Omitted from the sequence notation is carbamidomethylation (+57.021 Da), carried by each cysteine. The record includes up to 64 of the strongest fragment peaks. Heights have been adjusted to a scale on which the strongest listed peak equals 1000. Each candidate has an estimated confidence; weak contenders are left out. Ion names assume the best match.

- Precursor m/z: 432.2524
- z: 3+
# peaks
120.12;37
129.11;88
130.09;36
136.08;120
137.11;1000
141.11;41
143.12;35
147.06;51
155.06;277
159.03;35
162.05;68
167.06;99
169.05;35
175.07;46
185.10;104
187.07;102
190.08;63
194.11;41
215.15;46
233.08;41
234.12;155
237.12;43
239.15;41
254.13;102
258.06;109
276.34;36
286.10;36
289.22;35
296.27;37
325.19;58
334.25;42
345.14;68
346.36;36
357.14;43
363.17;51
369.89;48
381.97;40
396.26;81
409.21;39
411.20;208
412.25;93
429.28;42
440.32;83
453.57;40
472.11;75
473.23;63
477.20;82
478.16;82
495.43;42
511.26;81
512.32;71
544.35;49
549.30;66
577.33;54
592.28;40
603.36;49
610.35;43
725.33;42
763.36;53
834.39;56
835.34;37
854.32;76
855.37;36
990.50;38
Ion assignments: 155.06 is y1 +K(+8.01); 254.13 is y2 +V; 325.19 is y3 +A; 396.26 is y4 +A; 511.26 is y5 +D; 610.35 is y6 +V; 725.33 is y7 +D; 854.32 is y8 +E; 990.50 is y9 +K(+8.01); 544.35 is y10 2+ +P; 137.11 is y1-H2O; 237.12 is y2-NH3; 592.28 is y6-H2O; 190.08 is b2-H2O; 477.20 is b9-NH3 2+ or b9-H2O 2+; 855.37 is y8 13C
Proposed peptide: K(+8.01)APK(+8.01)EDVDAAVK(+8.01)
Estimated confidence: high, 99%
Elemental formula: C37[13C]18H95N9[15N]6O19
Species: Homo sapiens
Measured neutral mass: 1293.735 Da
Order not shown by the fragments: K1-A2

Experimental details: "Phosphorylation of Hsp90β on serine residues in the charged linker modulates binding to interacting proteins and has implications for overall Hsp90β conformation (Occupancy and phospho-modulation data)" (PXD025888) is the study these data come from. This sample is of Homo sapiens origin. Acquisition was done on Orbitrap Fusion. Fragment m/z values are accurate only to about 0.5.